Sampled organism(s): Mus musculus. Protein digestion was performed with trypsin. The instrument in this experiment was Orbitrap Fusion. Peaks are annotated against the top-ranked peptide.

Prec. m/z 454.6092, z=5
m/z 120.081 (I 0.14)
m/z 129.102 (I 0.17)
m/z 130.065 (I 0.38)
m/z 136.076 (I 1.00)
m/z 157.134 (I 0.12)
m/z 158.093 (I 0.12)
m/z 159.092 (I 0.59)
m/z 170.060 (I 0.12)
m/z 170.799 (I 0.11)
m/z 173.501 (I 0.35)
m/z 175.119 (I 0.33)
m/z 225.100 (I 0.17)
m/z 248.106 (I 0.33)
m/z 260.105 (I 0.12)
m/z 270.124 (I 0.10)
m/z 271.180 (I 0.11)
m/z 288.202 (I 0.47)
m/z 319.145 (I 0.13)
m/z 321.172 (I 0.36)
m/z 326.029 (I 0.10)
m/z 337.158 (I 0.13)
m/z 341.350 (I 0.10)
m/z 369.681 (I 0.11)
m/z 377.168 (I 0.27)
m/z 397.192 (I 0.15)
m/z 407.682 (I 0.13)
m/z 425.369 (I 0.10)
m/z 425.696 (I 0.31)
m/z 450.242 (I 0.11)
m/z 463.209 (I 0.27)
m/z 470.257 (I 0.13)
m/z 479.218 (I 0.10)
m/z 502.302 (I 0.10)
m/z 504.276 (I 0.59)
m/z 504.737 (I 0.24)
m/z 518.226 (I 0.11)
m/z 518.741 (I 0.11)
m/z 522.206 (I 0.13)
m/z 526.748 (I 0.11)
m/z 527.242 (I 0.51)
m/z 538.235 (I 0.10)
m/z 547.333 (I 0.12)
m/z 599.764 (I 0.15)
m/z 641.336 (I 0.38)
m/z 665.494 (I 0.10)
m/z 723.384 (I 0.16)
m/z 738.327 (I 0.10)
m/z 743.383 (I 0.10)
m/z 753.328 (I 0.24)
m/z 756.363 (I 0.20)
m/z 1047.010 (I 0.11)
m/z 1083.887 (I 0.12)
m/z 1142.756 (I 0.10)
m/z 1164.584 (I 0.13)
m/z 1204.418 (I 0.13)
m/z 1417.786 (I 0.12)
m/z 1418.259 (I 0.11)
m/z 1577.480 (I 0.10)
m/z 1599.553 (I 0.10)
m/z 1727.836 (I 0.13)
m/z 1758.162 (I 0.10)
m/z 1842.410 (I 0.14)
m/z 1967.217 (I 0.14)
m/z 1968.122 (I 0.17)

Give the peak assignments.
y1 +R (175.119); y2 +L (288.202); y4 +SE (504.276); y5 +H (641.336); y5++ (321.172); y6 +D (756.363); b6 (753.328); b6++ (377.168); b7++ +P (425.696); y1-NH3 (158.093); y2-NH3 (271.180); y6-H2O++ (369.681); y7-NH3++ (463.209); y8-H2O++ (526.748); y8-NH3++ (527.242); int. HS (225.100); int. HERD (538.235); imm Y (136.076); imm W (159.092)

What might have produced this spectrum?
SQHERDPWYQWDHSELR
Conf.: almost certain, 99%

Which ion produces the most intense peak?
It is imm Y at m/z 136.076: the immonium ion of tyrosine.

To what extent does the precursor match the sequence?
The mass error is 0.0 ppm, as the calculated m/z is 454.6092.

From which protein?
NADH dehydrogenase [ubiquinone] 1 beta subcomplex subunit 8, mitochondrial (Ndufb8, Q9D6J5), residues 82 to 98; the same sequence is also encoded elsewhere (other genes: 1).